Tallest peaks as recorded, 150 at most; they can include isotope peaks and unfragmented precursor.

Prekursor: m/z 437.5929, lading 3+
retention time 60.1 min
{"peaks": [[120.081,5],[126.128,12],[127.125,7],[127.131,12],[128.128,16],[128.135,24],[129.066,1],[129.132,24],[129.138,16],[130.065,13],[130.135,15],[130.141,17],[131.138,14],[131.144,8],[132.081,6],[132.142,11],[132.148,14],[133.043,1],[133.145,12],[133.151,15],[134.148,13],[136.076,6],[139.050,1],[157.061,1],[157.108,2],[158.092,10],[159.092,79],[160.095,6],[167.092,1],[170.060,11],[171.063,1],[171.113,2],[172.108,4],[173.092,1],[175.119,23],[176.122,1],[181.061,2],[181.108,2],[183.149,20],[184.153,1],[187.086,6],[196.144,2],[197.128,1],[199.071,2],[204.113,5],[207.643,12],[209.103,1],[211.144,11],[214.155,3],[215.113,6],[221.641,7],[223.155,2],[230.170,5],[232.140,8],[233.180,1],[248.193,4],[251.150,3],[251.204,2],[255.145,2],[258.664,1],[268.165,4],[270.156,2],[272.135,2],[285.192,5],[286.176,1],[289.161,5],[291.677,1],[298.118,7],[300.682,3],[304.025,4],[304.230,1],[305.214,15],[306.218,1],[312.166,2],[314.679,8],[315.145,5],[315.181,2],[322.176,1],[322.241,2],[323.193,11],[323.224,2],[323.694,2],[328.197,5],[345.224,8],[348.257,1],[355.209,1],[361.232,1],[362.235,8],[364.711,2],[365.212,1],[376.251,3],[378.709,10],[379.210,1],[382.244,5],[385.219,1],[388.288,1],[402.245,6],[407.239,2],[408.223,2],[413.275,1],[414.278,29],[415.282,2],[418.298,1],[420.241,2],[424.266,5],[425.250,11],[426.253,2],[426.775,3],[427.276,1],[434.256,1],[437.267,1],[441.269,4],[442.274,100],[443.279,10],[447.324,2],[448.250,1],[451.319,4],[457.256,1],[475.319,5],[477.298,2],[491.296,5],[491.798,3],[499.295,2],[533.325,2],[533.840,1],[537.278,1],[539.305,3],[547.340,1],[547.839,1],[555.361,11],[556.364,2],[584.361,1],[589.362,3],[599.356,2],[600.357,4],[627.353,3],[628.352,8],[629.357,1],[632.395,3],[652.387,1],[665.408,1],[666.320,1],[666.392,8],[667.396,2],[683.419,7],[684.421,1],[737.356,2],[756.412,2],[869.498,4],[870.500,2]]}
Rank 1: [TMTpro]-HWQIPLGR, probability 99%
Precursor error: -0.8 ppm
Matched intensity: 72%
Neutral mass: 1309.757 Da
Stretches of unproven order: none
Ion assignments:
* 175.12 = y1
* 232.14 = y2
* 345.22 = y3
* 555.36 = y5
* 683.42 = y6
* 442.27 = b1
* 221.64 = b1++
* 628.35 = b2
* 314.68 = b2++
* 756.41 = b3
* 378.71 = b3++
* 869.50 = b4
* 157.11 = y1-H2O
* 158.09 = y1-NH3
* 215.11 = y2-NH3
* 328.20 = y3-NH3
* 424.27 = y4-H2O
* 425.25 = y4-NH3
* 666.39 = y6-NH3
* 414.28 = a1
* 600.36 = a2
* 171.11 = internal-LG
* 183.15 = internal-IP-CO
* 211.14 = internal-IP
* 268.17 = internal-PLG
* 315.15 = internal-WQ
* 159.09 = Imm-W
* 305.21 = whole tag
* 126.13 = reporter ion
* 127.13 = reporter ion
* 127.13 = reporter ion
* 128.13 = reporter ion
* 128.14 = reporter ion
* 129.13 = reporter ion
* 129.14 = reporter ion
* 130.14 = reporter ion
* 130.14 = reporter ion
* 131.14 = reporter ion
* 131.14 = reporter ion
* 132.14 = reporter ion
* 132.15 = reporter ion
* 133.15 = reporter ion
* 133.15 = reporter ion
* 134.15 = reporter ion
* 160.10 = Imm-W isotope
* 176.12 = y1 isotope
* 184.15 = internal-IP-CO isotope
* 306.22 = whole tag isotope
* 315.18 = b2++ isotope
* 379.21 = b3++ isotope
* 415.28 = a1 isotope
* 426.25 = y4-NH3 isotope
* 443.28 = b1 isotope
* 556.36 = y5 isotope
* 629.36 = b2 isotope
* 667.40 = y6-NH3 isotope
* 684.42 = y6 isotope
* 870.50 = b4 isotope

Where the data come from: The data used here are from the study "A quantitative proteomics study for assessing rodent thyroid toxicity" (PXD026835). The specimen is from Rattus norvegicus. Recorded for this sample: strain: Wistar (RjHan:WI), male; material: liver; fraction: 2. Protein cleavage by trypsin. How were the spectra acquired? On Q Exactive HF, using HCD.